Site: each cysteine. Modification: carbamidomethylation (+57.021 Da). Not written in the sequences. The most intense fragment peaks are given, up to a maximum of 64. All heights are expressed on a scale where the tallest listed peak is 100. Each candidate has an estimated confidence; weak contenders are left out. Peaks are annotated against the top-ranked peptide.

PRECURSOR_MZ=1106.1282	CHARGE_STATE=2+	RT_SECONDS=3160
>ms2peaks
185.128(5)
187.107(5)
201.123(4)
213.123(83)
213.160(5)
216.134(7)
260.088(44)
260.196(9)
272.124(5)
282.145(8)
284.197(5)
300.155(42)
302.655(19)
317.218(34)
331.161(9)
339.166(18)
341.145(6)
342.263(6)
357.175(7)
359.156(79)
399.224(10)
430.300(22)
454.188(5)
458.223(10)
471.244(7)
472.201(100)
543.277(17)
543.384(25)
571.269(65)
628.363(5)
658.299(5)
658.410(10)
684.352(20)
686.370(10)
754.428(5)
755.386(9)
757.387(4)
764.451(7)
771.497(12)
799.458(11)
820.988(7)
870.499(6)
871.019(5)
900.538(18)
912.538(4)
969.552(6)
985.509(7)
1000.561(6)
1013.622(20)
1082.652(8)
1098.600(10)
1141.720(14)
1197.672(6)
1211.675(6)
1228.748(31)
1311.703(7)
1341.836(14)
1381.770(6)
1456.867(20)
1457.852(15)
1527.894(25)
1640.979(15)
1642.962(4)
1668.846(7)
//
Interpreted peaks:
185.128,a2
187.107,int. VS
201.123,int. IS
213.123,b2
213.160,int. VL
216.134,int. SK
260.088,int. SGD
260.196,y2
272.124,int. GDV
282.145,b3-H2O
284.197,int. VLA
300.155,b3
317.218,y3
339.166,b4-H2O
357.175,b4
359.156,int. VSGD
399.224,int. DVLA
430.300,y4
454.188,b5-H2O
471.244,int. IELD
472.201,b5
543.277,a6
543.384,y5
571.269,b6
658.410,y6
684.352,b7
755.386,b8
764.451,y14++
771.497,y7
820.988,y15++
900.538,y8
1013.622,y9
1141.720,y10
1228.748,y11
1311.703,b13
1341.836,y12
1456.867,y13
1527.894,y14
1640.979,y15
1668.846,b16
Peptide matches:
  (+42.01)-AVSGDVLADISKIELDILGIK 99%
Molecular formula: C99H171N23O33 | Error: +0.4 ppm | Bond coverage: 18 of 20 | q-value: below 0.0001 | Organism: Echinococcus multilocularis | Neutral mass: 2210.242 Da | Residues whose order the peaks leave open: A1-V2, I20-K21

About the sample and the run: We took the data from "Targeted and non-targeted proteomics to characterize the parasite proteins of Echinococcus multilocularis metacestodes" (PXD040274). Species sampled: Echinococcus multilocularis. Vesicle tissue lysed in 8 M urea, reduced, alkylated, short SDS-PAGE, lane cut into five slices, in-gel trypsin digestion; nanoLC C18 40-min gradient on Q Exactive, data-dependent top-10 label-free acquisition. Conditions of this sample: material: metacestode vesicle tissue; method: nanoLC C18, Q Exactive, data-dependent label-free. The peptides come from proteins digested with trypsin. Fragmentation method: HCD.